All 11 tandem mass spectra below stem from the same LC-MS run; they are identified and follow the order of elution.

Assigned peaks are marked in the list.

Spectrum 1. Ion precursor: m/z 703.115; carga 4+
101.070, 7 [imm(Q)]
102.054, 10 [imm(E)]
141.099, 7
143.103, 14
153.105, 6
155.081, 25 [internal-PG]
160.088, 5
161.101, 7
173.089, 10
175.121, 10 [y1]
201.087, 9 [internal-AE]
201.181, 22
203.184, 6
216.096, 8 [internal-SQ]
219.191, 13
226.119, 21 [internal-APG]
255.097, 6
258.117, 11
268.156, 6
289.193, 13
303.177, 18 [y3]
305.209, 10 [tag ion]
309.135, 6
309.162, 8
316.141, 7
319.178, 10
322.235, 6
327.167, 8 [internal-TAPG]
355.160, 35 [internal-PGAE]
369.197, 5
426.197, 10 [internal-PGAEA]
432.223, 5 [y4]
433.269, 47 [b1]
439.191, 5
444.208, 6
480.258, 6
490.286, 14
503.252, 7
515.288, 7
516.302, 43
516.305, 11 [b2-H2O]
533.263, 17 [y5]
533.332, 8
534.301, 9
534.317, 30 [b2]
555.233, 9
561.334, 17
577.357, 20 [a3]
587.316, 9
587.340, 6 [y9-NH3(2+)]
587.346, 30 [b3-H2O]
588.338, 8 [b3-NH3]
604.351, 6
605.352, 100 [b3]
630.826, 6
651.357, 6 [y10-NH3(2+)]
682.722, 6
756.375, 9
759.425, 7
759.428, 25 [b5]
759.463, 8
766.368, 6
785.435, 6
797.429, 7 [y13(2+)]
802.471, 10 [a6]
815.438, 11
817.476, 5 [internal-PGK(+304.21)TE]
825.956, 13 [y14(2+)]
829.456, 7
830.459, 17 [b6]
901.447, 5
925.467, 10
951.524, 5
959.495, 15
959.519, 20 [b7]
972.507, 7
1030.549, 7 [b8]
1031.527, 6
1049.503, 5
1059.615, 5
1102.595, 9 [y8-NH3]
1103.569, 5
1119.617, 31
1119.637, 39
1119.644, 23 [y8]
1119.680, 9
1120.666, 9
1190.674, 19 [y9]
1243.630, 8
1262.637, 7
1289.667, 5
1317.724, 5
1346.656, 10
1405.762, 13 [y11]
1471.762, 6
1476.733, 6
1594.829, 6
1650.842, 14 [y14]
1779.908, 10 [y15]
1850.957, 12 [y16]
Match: (+304.21)-QTAPGAEAEGSTSQAPGK(+304.21)TEGAR, 99%
Modified residues: an iTRAQ 8-plex tag on the N-terminus and an iTRAQ 8-plex tag on K18
Bonds covered: 16 of 22
Residues the ladder does not order: P4-G5, S11-T12, S13-Q14, P16-K18, G21-A22

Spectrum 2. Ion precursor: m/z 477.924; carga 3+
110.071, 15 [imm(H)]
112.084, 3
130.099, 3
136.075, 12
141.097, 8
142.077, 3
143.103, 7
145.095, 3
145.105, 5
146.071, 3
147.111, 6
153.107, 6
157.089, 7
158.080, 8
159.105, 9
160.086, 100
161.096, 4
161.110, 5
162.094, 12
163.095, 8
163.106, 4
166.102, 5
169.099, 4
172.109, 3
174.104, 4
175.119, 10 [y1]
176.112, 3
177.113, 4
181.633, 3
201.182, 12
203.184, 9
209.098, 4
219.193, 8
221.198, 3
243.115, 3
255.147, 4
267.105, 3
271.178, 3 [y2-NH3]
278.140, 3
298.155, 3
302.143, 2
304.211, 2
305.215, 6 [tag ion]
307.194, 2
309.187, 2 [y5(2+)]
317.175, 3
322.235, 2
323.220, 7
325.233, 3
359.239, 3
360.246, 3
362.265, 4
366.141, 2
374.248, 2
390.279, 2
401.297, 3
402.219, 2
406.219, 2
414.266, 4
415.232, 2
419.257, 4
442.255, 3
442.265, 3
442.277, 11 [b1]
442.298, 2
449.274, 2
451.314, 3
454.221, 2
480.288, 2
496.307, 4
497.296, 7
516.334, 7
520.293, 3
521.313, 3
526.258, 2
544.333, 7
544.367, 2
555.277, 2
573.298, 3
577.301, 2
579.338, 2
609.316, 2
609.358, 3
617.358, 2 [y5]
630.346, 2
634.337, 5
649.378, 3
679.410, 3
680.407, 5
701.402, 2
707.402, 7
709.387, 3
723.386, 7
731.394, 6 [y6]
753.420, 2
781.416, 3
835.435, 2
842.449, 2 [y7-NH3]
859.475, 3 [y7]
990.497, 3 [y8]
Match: (+304.21)-HMQNSEIIR, 90%
Modified residues: an iTRAQ 8-plex tag on the N-terminus
Bonds covered: 5 of 8
Residues the ladder does not order: S5-I8

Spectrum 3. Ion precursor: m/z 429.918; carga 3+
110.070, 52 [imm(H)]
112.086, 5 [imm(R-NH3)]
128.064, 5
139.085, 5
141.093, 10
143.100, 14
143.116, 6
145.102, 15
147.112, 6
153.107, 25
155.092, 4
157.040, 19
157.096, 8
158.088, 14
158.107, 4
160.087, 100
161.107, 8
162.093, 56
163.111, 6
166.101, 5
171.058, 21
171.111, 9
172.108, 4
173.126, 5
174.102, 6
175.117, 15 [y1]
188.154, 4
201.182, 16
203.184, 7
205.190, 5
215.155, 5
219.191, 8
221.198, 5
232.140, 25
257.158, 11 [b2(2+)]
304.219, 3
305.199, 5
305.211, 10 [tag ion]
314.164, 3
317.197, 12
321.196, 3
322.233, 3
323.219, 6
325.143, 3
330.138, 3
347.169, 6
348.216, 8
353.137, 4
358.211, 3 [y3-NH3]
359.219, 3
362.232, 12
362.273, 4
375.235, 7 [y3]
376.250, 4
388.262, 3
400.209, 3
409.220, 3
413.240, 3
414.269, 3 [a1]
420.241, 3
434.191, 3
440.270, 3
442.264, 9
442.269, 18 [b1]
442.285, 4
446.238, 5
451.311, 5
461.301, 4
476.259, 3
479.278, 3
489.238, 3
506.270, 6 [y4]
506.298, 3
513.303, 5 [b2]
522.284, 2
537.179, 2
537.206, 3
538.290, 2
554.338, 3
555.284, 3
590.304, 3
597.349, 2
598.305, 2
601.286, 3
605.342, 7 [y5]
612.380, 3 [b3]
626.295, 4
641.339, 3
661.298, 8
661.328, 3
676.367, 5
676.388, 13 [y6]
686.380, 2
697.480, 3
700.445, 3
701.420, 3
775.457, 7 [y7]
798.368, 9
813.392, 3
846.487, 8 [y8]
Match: (+304.21)-HAVAVMTVR, 99%
Modified residues: an iTRAQ 8-plex tag on the N-terminus
Bonds covered: 7 of 8
Residues the ladder does not order: T7-V8

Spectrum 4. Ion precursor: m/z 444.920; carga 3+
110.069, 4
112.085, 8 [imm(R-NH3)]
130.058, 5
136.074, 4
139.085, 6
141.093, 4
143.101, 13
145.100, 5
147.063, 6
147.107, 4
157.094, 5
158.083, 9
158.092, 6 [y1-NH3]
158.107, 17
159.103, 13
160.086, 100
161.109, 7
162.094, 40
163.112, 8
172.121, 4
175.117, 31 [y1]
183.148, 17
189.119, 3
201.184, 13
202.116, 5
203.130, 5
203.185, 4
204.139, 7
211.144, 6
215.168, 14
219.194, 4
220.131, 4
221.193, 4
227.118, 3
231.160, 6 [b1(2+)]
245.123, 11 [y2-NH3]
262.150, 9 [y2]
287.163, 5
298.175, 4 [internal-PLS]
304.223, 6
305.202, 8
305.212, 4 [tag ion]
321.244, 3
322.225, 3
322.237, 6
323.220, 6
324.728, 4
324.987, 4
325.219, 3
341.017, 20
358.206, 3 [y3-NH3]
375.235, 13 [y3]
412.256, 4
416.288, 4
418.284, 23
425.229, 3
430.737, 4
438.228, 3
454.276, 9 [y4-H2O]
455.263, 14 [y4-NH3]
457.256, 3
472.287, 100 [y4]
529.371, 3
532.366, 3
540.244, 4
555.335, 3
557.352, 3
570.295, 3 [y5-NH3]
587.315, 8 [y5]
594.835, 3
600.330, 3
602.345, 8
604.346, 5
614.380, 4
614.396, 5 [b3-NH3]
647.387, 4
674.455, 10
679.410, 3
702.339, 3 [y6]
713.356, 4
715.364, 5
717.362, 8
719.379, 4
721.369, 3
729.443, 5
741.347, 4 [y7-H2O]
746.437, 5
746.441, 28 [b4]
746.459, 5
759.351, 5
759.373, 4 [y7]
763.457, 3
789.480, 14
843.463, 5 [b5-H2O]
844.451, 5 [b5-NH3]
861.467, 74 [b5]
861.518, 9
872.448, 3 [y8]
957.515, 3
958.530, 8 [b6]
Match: (+304.21)-RLGDDPLSR, 99%
Modified residues: an iTRAQ 8-plex tag on the N-terminus
Bonds covered: 8 of 8
Residues the ladder does not order: none

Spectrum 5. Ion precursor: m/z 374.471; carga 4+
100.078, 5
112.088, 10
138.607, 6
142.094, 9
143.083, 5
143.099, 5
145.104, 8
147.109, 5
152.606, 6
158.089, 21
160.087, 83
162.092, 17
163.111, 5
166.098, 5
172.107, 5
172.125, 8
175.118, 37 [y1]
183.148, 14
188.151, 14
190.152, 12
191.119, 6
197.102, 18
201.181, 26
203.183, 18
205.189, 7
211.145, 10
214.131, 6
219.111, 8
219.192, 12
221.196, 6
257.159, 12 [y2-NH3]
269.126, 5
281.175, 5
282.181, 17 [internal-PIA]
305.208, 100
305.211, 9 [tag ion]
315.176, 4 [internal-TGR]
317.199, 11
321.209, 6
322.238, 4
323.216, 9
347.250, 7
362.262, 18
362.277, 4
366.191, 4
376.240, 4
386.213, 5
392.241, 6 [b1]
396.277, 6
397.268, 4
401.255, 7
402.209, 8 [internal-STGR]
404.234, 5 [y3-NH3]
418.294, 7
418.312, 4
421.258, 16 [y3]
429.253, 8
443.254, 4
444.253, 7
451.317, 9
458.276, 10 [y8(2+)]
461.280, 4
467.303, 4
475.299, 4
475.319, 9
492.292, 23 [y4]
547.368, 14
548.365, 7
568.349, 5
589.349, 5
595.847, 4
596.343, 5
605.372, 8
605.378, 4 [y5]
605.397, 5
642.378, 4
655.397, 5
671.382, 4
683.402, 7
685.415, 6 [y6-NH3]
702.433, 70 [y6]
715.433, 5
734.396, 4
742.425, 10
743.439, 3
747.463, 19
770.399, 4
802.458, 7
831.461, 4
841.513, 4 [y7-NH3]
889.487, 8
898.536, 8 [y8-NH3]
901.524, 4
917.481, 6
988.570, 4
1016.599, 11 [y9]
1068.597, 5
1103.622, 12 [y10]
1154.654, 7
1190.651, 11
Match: (+304.21)-SSTGRPIAFVR, 99%
Modified residues: an iTRAQ 8-plex tag on the N-terminus
Bonds covered: 8 of 10
Residues the ladder does not order: G4-R5, F9-V10

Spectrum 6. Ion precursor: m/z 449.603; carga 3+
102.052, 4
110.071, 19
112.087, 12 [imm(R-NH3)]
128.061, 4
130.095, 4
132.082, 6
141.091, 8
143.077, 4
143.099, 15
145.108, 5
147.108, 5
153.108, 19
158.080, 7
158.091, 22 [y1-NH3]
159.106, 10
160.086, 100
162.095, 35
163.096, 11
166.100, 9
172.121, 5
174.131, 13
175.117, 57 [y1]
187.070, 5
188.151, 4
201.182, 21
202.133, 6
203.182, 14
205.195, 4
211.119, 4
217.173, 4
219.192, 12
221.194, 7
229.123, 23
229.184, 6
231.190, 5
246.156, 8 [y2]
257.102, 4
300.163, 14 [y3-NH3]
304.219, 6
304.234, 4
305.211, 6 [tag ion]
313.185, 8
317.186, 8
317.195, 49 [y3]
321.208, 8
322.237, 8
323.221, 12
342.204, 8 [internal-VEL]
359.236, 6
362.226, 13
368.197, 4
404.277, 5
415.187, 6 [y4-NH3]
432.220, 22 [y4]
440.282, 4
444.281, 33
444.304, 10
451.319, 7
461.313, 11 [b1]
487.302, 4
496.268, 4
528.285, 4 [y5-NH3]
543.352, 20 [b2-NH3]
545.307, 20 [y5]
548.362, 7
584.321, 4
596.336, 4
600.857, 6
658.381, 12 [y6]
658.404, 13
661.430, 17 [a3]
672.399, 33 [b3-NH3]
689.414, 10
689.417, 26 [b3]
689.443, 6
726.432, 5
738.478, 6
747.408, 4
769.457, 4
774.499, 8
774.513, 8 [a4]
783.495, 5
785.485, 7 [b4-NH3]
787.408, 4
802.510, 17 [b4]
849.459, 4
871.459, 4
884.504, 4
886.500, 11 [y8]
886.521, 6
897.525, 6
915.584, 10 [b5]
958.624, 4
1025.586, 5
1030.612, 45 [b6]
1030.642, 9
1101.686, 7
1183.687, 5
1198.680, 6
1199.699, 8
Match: (+304.21)-RVELLDAAR, 99%
Modified residues: an iTRAQ 8-plex tag on the N-terminus
Bonds covered: 7 of 8
Residues the ladder does not order: V2-E3

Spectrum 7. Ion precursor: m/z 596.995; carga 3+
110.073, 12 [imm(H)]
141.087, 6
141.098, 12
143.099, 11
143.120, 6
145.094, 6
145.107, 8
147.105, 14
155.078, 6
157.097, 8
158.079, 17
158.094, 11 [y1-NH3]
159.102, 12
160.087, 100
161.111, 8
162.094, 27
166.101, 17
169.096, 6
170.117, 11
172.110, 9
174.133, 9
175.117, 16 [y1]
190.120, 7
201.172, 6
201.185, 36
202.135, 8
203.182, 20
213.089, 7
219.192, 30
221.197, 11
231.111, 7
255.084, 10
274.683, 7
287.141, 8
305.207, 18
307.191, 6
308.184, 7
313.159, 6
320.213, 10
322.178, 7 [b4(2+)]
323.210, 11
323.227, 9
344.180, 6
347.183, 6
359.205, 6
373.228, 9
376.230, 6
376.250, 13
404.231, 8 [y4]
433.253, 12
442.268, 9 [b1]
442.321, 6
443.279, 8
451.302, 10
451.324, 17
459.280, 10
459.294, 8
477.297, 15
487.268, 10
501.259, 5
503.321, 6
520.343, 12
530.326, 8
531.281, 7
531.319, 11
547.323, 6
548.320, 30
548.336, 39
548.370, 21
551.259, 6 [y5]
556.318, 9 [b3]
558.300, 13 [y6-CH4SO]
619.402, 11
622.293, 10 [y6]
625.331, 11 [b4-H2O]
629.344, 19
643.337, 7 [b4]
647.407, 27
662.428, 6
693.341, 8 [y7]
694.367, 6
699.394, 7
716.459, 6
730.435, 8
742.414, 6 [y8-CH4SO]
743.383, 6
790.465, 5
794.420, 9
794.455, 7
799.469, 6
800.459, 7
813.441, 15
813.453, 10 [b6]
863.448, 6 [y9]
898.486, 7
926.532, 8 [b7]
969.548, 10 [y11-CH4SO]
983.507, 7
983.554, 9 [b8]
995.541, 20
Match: (+304.21)-HGGSLGLGLAAM(+15.99)GTAR, 90%; else (+304.21)-ATAVM(+15.99)PDGQFK(+304.21), 5%
More than one sequence is compatible with the scan.
Modified residues: an iTRAQ 8-plex tag on the N-terminus and oxidation on M12
Bonds covered: 11 of 15
Residues the ladder does not order: L5-G6, G13-A15

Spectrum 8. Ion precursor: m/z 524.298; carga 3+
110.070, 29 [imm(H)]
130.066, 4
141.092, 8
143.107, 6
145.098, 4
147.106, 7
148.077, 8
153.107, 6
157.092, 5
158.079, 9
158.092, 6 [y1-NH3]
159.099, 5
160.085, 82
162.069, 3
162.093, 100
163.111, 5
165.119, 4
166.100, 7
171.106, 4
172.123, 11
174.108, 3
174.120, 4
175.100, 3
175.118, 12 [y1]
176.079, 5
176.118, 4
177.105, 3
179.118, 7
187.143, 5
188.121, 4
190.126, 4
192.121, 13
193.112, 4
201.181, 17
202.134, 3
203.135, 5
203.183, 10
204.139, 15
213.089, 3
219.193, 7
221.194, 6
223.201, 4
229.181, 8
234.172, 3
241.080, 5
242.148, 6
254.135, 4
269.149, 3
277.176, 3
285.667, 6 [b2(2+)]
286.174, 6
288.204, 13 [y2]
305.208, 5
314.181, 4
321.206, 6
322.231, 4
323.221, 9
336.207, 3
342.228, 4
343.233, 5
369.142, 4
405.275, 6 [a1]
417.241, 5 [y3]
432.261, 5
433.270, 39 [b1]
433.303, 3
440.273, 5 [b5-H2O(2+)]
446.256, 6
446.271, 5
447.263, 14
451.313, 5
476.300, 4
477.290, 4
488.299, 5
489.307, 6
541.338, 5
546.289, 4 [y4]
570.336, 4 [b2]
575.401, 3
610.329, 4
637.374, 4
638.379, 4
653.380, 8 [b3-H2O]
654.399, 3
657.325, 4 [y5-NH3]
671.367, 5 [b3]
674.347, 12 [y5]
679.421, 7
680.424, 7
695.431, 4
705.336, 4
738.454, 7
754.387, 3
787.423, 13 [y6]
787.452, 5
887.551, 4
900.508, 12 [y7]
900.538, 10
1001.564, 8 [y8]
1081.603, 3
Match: (+304.21)-QHTLLQEELR, 99%
Modified residues: an iTRAQ 8-plex tag on the N-terminus
Bonds covered: 9 of 9
Residues the ladder does not order: none

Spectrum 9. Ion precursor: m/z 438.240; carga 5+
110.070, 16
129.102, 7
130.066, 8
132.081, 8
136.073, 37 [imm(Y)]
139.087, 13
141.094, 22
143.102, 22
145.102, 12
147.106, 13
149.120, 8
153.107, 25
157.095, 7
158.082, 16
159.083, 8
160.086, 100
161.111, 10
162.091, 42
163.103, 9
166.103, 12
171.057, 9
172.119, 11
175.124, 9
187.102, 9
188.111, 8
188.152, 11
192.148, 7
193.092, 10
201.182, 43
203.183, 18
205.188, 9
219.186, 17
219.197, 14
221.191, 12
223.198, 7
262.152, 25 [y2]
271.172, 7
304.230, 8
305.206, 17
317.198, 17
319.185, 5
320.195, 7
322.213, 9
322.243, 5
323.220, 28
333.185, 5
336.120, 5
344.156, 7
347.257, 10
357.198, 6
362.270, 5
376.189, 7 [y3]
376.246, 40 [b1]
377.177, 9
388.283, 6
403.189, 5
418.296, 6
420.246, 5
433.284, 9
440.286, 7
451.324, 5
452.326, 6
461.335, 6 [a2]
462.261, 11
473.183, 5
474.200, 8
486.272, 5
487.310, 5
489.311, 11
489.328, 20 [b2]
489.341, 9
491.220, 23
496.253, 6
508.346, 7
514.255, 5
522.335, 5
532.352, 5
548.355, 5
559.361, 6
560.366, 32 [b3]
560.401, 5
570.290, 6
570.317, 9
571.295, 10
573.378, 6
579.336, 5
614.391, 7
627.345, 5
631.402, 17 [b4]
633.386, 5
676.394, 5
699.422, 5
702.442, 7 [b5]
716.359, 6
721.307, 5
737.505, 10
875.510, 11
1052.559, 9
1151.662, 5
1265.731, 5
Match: (+304.21)-ALAAAGYDVEK(+304.21)NNSR, 90%
Modified residues: an iTRAQ 8-plex tag on the N-terminus and an iTRAQ 8-plex tag on K11
Bonds covered: 7 of 14
Residues the ladder does not order: G6-N12, S14-R15

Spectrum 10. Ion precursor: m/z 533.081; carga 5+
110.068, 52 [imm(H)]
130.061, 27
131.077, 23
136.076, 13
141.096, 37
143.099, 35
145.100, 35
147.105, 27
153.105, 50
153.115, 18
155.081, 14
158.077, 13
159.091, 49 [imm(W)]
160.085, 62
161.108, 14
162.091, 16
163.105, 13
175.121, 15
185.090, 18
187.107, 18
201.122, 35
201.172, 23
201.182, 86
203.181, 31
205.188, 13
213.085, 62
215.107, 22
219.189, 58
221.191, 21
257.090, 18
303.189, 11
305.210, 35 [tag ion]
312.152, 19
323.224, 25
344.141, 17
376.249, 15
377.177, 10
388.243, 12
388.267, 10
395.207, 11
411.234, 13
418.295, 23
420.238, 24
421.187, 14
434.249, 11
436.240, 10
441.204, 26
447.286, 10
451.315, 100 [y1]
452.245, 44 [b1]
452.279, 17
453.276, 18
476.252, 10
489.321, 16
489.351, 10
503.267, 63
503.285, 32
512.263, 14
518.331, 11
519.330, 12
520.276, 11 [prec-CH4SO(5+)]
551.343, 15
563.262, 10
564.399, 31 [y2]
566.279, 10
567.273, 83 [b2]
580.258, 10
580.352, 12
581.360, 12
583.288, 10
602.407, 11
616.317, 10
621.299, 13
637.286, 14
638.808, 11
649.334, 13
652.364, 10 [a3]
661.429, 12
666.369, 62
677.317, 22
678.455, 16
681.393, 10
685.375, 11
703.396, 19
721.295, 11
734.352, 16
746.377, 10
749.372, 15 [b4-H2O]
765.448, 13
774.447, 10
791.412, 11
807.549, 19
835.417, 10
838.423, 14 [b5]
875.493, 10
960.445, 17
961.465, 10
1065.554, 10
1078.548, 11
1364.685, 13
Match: (+304.21)-M(+15.99)DISAPDVEVHGPEWNLK(+304.21), 90%
Modified residues: an iTRAQ 8-plex tag on the N-terminus, oxidation on M1 and an iTRAQ 8-plex tag on K18
Bonds covered: 5 of 17
Residues the ladder does not order: I3-A5, P6-N16

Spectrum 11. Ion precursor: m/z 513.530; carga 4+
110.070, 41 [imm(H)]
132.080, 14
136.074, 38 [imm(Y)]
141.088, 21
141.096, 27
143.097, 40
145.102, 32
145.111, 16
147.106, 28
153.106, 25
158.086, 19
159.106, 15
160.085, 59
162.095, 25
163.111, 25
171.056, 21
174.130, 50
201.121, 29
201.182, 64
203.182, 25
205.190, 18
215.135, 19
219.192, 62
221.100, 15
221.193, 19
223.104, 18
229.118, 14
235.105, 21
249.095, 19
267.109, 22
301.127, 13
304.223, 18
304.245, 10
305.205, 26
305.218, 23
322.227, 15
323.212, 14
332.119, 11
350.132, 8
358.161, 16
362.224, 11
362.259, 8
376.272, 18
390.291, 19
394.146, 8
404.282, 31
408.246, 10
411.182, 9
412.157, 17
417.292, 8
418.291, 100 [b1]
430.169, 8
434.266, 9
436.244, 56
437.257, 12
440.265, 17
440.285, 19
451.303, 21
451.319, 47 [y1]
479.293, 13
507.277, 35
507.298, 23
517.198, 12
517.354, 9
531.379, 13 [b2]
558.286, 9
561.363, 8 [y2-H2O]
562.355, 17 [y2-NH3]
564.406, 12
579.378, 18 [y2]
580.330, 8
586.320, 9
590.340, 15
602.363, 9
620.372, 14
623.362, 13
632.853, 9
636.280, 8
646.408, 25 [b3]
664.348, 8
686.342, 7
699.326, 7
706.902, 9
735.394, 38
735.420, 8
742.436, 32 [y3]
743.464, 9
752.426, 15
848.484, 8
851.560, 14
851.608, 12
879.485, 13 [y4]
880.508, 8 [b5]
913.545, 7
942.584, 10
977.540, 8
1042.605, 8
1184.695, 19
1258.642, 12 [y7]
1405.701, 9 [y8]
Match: (+304.21)-LLDFSYEHYQK(+304.21), 99%
Modified residues: an iTRAQ 8-plex tag on the N-terminus and an iTRAQ 8-plex tag on K11
Bonds covered: 9 of 10
Residues the ladder does not order: Y6-E7

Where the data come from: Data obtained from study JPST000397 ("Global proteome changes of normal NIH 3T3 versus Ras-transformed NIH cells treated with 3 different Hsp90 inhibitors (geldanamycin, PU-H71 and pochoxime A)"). Sample source (organism): Mus musculus. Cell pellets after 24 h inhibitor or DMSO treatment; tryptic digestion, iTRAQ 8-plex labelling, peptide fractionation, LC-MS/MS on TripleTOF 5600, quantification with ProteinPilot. Recorded for this sample: material: cultured fibroblast cells; time: 24 h treatment; medium: DMEM with 10% fetal bovine serum; mixed in run: normal NIH-3T3 and Ras-transformed NIH-3T3 cells treated with vehicle (DMSO), geldanamycin, PU-H71 or pochoxime A. Digested with trypsin. MS instrument: TripleTOF 5600.